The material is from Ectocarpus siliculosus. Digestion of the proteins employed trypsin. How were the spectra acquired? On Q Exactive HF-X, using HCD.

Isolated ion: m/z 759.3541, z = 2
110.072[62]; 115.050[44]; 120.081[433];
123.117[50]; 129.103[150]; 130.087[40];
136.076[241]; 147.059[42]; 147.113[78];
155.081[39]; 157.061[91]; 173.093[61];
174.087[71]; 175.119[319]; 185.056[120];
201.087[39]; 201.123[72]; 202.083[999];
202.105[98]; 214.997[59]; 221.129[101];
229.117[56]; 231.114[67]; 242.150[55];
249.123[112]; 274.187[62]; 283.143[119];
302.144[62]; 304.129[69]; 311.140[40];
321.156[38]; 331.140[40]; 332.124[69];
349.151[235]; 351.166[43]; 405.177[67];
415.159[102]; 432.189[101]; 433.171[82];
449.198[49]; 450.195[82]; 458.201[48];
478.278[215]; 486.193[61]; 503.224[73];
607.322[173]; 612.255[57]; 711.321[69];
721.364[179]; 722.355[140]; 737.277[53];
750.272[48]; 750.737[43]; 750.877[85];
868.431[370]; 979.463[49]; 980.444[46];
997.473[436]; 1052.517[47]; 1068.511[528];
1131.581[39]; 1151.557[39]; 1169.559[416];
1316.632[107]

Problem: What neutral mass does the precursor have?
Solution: 1516.694 Da, where the mass equals 2 times (m/z − 1.00728).

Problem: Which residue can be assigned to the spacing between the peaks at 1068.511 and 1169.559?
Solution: The separation is 101.048, consistent with threonine (T) at residue mass 101.048.

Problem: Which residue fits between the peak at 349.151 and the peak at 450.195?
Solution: The interval measures 101.044 and matches threonine (T), residue mass 101.048.

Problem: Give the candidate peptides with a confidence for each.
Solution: SNFTAQ(+0.98)FNEGFVR
Assignment confidence: 99%

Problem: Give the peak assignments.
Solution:
- immonium F, 120.081
- TA-H2O internal, 155.081
- TA internal, 173.093
- a2, 174.087
- y1, 175.119
- b2-NH3, 185.056
- AQ(+0.98) internal, 201.087
- b2, 202.083
- FT-CO internal, 221.129
- FT-H2O internal, 231.114
- FT internal, 249.123
- y2, 274.187
- a3, 321.156
- b3-H2O, 331.140
- b3-NH3, 332.124
- b3, 349.151
- b4-H2O, 432.189
- b4-NH3, 433.171
- b4, 450.195
- y4, 478.278
- b5-H2O, 503.224
- y5, 607.322
- y6, 721.364
- y7, 868.431
- y8-H2O, 979.463
- y8-NH3, 980.444
- y8, 997.473
- y9, 1068.511
- y10-H2O, 1151.557
- y10, 1169.559
- y11, 1316.632

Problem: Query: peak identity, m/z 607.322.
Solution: Peak at m/z 607.322, assigned y5: the last 5 residues (EGFVR), charge 1+.

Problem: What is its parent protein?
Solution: 60S ribosomal protein L7a (Esi_0043_0040, D8LN40), residues 212 to 224.

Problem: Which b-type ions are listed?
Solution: b2, b3 and b4.

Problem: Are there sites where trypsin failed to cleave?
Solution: The peptide contains none.